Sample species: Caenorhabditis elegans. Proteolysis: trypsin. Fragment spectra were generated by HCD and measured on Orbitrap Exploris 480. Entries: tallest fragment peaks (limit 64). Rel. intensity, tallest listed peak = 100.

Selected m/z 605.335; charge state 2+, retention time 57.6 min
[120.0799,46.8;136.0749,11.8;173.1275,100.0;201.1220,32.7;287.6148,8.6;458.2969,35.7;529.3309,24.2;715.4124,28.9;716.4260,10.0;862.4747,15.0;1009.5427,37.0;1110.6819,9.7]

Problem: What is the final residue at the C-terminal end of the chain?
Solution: Lysine, symbol K.

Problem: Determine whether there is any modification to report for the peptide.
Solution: Modifications to report: none.

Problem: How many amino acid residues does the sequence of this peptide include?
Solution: The peptide is 10 residues long.

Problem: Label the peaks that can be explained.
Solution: y4 = 458.2969; y5 +A = 529.3309; y6 +W = 715.4124; y7 +F = 862.4747; y8 +F = 1009.5427; b2 +TV = 201.1220; a2 = 173.1275; Imm-F = 120.0799

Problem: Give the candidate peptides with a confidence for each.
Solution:
  TVFFWAPTIK	0.99

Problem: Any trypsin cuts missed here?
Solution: None.

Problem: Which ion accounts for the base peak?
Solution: m/z 173.1275 is identified as a2, representing the first 2 residues (TV), charge 1+, minus CO.